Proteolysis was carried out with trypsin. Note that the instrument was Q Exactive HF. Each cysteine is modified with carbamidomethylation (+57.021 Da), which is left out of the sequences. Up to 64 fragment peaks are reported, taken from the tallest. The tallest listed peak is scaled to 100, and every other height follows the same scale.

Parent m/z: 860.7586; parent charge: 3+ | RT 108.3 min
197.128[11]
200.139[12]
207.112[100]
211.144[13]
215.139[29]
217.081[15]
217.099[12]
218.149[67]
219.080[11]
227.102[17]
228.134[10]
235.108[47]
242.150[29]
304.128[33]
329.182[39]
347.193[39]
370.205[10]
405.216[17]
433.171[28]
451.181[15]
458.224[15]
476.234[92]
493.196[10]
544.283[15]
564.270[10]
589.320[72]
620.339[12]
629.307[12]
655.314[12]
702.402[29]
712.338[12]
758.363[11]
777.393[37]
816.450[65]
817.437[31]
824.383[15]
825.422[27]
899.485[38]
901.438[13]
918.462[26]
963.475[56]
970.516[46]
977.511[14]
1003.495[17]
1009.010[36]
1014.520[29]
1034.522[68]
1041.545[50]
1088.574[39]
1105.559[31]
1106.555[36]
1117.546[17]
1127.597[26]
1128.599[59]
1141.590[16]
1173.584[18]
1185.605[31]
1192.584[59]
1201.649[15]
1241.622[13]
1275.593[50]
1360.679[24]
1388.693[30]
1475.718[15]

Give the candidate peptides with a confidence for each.
* FSSEIGRPENTGLSAAM[Oxidation]NLLEEAK	99%

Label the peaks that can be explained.
y2 +AK 218.149
y3 +E 347.193
y4 +E 476.234
y5 +L 589.320
y6 +L 702.402
y7 +N 816.450
y8 +M[Oxidation] 963.475
y9 +A 1034.522
y10 +A 1105.559
y11 +S 1192.584
y19++ 1009.010
y22++ +SEI 1173.584
b2 +FS 235.108
b4 +SE 451.181
b5 +I 564.270
b7 +GR 777.393
b9 +PE 1003.495
b10 +N 1117.546
b12 +TG 1275.593
b13 +L 1388.693
b14 +S 1475.718
y2-H2O 200.139
y3-H2O 329.182
y4-H2O 458.224
y8-CH4SO 899.485
y9-CH4SO 970.516
y10-H2O++ 544.283
y11-CH4SO 1128.599
y22-CH4SO++ 1141.590
b2-H2O 217.099
b3-H2O 304.128
b4-H2O 433.171
b12-H2O++ 629.307
a2 207.112
internal SE 217.081
internal AM[Oxidation] 219.080
internal PE 227.102
internal NL 228.134
y10 iso1 1106.555

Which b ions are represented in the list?
b2, b4, b5, b7, b9, b10, b12, b13 and b14.